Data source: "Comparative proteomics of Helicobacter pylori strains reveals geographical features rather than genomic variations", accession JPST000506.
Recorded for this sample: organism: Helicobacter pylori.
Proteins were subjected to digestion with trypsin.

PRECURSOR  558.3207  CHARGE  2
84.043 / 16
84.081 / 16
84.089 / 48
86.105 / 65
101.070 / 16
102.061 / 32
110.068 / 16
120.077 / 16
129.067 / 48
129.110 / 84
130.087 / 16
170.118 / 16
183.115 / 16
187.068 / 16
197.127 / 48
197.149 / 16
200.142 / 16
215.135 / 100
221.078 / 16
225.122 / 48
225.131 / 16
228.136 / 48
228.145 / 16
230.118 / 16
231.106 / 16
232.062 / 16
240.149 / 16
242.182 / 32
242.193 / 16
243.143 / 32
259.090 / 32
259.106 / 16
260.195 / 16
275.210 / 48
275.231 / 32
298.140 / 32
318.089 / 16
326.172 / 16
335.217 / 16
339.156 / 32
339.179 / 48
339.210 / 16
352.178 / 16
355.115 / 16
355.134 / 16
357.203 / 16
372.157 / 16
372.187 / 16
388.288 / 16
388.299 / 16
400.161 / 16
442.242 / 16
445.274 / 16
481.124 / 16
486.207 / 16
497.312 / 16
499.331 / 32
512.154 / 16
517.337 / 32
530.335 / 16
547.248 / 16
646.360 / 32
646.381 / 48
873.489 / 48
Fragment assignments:
  275.210 y2
  388.288 y3
  517.337 y4
  646.381 y5
  873.489 y7
  243.143 b2
  130.087 y1-NH3
  499.331 y4-H2O
  225.122 b2-H2O
  339.156 b3-H2O
  215.135 a2
  84.043 immonium E-H2O
  84.081 immonium K-NH3
Matches:
1. ELNIEEIKK (confidence 90%)
2. EINIEEIKK (confidence 5%)
Mods: none
Chemical formula: C49H86N12O17
Measured neutral mass: 1114.627 Da